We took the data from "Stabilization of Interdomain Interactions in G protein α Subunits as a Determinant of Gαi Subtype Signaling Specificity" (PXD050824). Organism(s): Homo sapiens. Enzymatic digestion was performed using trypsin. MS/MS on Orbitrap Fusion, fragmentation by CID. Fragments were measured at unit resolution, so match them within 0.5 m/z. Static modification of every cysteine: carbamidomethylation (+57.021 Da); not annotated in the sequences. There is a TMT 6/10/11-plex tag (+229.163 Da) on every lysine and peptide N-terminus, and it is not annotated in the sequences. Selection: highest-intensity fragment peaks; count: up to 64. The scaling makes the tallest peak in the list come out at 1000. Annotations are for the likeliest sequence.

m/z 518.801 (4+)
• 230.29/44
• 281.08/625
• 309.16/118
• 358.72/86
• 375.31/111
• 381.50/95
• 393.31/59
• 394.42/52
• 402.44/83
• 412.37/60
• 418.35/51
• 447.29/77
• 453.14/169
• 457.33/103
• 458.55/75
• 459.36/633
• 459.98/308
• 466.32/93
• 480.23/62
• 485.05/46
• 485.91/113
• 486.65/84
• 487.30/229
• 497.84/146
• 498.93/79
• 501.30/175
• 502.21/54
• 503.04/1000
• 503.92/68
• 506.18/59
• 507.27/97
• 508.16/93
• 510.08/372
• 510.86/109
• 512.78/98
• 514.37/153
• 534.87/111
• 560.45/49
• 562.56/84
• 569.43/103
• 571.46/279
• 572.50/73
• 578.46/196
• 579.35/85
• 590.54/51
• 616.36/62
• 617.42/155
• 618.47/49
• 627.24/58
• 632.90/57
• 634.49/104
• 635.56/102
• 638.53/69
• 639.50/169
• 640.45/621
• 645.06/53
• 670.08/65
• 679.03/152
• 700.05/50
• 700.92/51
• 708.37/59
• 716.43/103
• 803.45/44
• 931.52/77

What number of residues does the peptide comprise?
Number of residues: 12.

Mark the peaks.
mz,ion
459.36,y(4)++
503.04,y(5)++
571.46,y(6)++
381.50,y(6)+++
679.03,y(8)++
453.14,y(8)+++
393.31,b(1)
480.23,b(2)
617.42,b(3)
309.16,b(3)++
716.43,b(4)
358.72,b(4)++
803.45,b(5)
402.44,b(5)++
931.52,b(6)
466.32,b(6)++
534.87,b(7)++
578.46,b(8)++
457.33,b(6)-H2O++
569.43,b(8)-H2O++
514.37,prec-H2O++++
618.47,b(3) isotope

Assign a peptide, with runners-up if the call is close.
YSHVSQHSPSKK
Match probability: 0.99